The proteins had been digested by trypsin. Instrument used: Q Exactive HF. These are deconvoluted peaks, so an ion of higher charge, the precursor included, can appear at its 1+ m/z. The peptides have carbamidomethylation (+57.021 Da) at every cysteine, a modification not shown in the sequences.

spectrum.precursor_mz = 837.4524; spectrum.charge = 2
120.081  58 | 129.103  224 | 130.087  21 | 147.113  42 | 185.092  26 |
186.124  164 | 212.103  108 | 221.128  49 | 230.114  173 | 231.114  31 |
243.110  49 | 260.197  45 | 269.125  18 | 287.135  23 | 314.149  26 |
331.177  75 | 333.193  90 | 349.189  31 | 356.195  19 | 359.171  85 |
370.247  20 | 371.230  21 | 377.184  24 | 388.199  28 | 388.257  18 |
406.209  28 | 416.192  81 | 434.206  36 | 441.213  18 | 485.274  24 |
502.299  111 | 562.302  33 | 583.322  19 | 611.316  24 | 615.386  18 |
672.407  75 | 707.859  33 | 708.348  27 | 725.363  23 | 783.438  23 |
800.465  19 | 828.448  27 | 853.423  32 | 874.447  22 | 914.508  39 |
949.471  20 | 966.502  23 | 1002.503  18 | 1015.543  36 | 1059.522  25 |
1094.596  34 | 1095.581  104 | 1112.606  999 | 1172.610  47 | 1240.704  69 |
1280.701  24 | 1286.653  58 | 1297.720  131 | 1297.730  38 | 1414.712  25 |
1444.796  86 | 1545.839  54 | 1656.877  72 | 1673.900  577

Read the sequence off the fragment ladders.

Neutral precursor mass: 1672.890 Da, from m/z 837.4524 at charge 2+.

Start at 19.018 (water plus a proton) and follow the y series from the C-terminus:
y1 147.113: +128.095 = K
y2 260.197: +113.084 = L/I
y3 388.257: +128.060 = Q
y4 502.299: +114.042 = N
y5 615.386: +113.087 = L/I
y6 672.407: +57.021 = G
y7 800.465: +128.058 = Q
y8 914.508: +114.043 = N
y10 1112.606: +198.098 = possibly P + T (order not shown)
y11 1240.704: +128.098 = K
y12 1297.720: +57.016 = G
y13 1444.796: +147.076 = F
y14 1545.839: +101.043 = T
Taking the last y ion from MH+ leaves 128.06 = possibly Q, or A + G (order not shown)

Start at 1.007 (a proton) and follow the b series from the N-terminus:
b? 230.114: +229.107 = possibly Q + T (order not shown)
b? 377.184: +147.070 = F
b? 434.206: +57.022 = G
b? 562.302: +128.096 = K
b? 874.447: +312.145 = unidentified residues
b? 1002.503: +128.056 = Q
b? 1059.522: +57.019 = G
b? 1172.610: +113.088 = L/I
b? 1286.653: +114.043 = N
b? 1414.712: +128.059 = Q
Spacing between the final b ion and MH+ minus water: 241.17 = possibly K + L/I (order not shown)

The steps fix (128.06 Da)TFGK(198.098 Da)NQGLNQLK, where a mass stands for residues that they leave open. L is written for L/I.

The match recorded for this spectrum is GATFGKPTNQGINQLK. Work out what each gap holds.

128.06 Da is GA, whose residues add up to 128.059.
198.098 Da is PT, whose residues add up to 198.100.
The whole peptide comes to 1672.890 Da, against 1672.890 measured.

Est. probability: 0.99
Identified fragments: 147.113 is y1, 260.197 is y2, 388.257 is y3, 502.299 is y4, 615.386 is y5, 672.407 is y6, 800.465 is y7, 914.508 is y8, 1112.606 is y10, 1240.704 is y11, 1297.720 is y12, 1444.796 is y13, 1545.839 is y14, 230.114 is b3, 377.184 is b4, 434.206 is b5, 562.302 is b6, 874.447 is b9, 1002.503 is b10, 1059.522 is b11, 1172.610 is b12, 1286.653 is b13, 1414.712 is b14, 707.859 is b14^2, 129.103 is y1-H2O, 130.087 is y1-NH3, 370.247 is y3-H2O, 371.230 is y3-NH3, 485.274 is y4-NH3, 783.438 is y7-NH3, 1094.596 is y10-H2O, 1095.581 is y10-NH3, 1280.701 is y12-NH3, 212.103 is b3-H2O, 359.171 is b4-H2O, 416.192 is b5-H2O, 349.189 is a4, 406.209 is a5, 828.448 is p-H2O^2, 1673.900 is p, 186.124 is internal GK, 243.110 is internal NQ, 333.193 is internal FGK, 356.195 is internal INQ, 441.213 is internal PTNQ, 611.316 is internal PTNQGI, 120.081 is imm(F), 231.114 is b3 13C